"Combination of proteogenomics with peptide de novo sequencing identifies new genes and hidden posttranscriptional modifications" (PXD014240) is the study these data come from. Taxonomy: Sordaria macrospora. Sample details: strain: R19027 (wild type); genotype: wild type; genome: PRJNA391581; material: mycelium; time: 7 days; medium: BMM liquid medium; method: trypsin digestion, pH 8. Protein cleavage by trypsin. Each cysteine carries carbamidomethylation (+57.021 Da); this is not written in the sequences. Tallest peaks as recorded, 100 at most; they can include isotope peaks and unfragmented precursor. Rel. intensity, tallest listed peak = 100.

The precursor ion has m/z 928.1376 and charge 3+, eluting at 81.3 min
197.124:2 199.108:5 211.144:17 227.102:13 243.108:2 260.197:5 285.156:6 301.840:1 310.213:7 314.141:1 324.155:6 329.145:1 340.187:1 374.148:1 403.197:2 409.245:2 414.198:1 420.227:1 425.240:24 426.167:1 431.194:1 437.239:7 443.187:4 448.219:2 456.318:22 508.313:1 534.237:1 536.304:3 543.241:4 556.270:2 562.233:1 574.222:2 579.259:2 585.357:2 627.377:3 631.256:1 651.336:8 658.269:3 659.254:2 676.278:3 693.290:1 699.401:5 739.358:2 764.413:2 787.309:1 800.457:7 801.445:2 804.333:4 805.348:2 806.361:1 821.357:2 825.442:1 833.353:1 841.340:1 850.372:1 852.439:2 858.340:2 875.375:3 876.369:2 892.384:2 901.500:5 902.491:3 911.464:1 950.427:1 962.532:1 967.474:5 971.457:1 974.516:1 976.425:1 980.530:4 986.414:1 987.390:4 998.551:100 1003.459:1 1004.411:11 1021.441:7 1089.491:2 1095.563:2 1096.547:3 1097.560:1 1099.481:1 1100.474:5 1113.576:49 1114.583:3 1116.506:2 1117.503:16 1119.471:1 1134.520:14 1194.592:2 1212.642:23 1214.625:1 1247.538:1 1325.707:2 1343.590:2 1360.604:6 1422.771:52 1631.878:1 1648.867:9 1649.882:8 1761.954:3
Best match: GNLYMNQAEIPEPLVDPTTNEPVLK
Certainty: 0.99
Other contenders: none
Modified residues: none; Calculated mass: 2781.3895 Da; Mass error: +0.5 ppm; Intensity explained: 87%; Backbone bonds with an ion: 19 of 24; Order not shown by the fragments: G1-L3, P11-E12, P22-V23, L24-K25
Fragment assignments: y2 = 260.20 | y4 = 456.32 | y5 = 585.36 | y6 = 699.40 | y7 = 800.46 | y8 = 901.50 | y9 = 998.55 | y10 = 1113.58 | y11 = 1212.64 | y12 = 1325.71 | y13 = 1422.77 | y15 = 1648.87 | y16 = 1761.95 | b3 = 285.16 | b4 = 448.22 | b5 = 579.26 | b6 = 693.29 | b7 = 821.36 | b8 = 892.38 | b9 = 1021.44 | b10 = 1134.52 | b12 = 1360.60 | y9-H2O = 980.53 | y10-H2O = 1095.56 | y10-NH3 = 1096.55 | b4-NH3 = 431.19 | b5-NH3 = 562.23 | b6-NH3 = 676.28 | b7-NH3 = 804.33 | b8-NH3 = 875.38 | b9-NH3 = 1004.41 | b10-H2O = 1116.51 | b10-NH3 = 1117.50 | b12-NH3 = 1343.59 | internal PT = 199.11 | internal IP = 211.14 | internal PE = 227.10 | internal NQ = 243.11 | internal PLV = 310.21 | internal PEP = 324.16 | internal QAE = 329.15 | internal EIP = 340.19 | internal MNQ = 374.15 | internal PTTN = 414.20 | internal PLVD = 425.24 | internal IPEP = 437.24 | internal NQAE = 443.19 | internal PEPLV = 536.30 | internal PTTNE = 543.24 | internal PEPLVD = 651.34 | y10-NH3 13C = 1097.56 | y10 13C = 1114.58 | y15 13C = 1649.88